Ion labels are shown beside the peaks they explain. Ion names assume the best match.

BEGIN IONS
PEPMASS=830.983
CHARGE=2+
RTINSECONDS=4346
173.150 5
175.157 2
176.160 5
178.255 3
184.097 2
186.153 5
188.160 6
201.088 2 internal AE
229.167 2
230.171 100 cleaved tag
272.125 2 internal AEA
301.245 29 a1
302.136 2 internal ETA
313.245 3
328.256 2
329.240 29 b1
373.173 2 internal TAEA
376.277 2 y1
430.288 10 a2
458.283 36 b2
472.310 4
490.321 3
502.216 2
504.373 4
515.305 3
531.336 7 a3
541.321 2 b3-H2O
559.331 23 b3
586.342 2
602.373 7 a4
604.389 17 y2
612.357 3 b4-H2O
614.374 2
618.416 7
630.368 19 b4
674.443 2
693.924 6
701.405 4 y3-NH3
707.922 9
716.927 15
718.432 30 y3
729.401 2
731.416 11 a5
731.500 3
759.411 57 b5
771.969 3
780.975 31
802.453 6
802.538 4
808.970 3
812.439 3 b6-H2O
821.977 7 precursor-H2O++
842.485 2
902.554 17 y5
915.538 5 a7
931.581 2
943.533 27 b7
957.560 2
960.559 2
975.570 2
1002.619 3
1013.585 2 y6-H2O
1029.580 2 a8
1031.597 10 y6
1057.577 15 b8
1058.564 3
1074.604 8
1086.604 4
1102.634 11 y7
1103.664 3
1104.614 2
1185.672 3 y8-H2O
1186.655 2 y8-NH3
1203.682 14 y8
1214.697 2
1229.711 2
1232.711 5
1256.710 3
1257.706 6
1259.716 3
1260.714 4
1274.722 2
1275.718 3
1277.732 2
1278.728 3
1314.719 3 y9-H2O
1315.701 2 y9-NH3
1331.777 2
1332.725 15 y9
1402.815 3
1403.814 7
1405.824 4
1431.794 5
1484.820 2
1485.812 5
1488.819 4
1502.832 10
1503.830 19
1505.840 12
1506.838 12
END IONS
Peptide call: [+229.1629]-VETAEAINK[+100.0160]K[+229.1629] (probable, 90%)
Mods: a TMT 6/10/11-plex tag on the N-terminus, succinylation on K9 and a TMT 6/10/11-plex tag on K10
Molecular formula: C67[13C]8H127N15[15N]2O24
Calculated mass: 1659.9449 Da
Explained intensity: 64%
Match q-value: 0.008
Order not shown by the fragments: A6-I7

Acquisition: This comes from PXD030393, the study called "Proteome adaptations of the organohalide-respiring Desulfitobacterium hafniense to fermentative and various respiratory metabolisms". Sample from Desulfitobacterium hafniense DCB-2. Conditions of this sample: strain: DCB-2; material: cells; extract: OFF-Gel peptide fraction; fraction: 01. The proteins had been digested by trypsin. Spectra from Orbitrap Fusion Lumos, fragmentation method HCD.